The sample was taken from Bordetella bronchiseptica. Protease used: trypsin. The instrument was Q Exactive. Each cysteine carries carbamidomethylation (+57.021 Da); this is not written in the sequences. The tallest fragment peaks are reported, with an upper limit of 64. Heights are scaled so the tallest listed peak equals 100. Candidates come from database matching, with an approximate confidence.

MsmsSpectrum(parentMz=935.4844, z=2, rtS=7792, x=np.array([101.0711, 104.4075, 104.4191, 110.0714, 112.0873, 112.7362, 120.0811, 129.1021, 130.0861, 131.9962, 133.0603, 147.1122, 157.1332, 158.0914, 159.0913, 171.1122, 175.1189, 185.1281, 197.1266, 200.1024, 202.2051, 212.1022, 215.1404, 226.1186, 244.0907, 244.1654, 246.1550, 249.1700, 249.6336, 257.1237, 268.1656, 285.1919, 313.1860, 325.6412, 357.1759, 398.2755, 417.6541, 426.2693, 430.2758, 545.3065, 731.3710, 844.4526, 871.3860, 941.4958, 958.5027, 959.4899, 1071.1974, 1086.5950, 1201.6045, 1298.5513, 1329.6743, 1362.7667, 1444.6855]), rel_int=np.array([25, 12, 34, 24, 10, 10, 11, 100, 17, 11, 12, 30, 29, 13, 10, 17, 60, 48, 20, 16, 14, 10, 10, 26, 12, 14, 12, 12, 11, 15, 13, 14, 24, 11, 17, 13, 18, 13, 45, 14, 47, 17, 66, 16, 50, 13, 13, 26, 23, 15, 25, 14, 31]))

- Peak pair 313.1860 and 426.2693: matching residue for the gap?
  The peaks are 113.0833 apart, matching leucine or isoleucine (L/I) with residue mass 113.0841.

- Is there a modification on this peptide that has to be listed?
  No, none.

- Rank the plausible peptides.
  #1 LAAGLDQDKNLGEDALAR [0.99]

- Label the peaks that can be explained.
  175.1189: y1, 958.5027: y9, 185.1281: b2, 731.3710: y7, 430.2758: y4, 1444.6855: y13, 157.1332: a2, 1086.5950: y10, 1329.6743: y12, 101.0711: Q immonium, 313.1860: b4, 1201.6045: y11, 357.1759: int(LDQ), 844.4526: y8, 171.1122: int(GL), 200.1024: int(AAG), 285.1919: a4, 545.3065: y5, 398.2755: a5, 158.0914: y1-NH3, 426.2693: b5, 246.1550: y2, 244.0907: int(DQ), 112.0873: R-NH3 immonium

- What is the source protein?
  Exopolyphosphatase (ppx, A0ABR4R7N0), residues 43 to 60.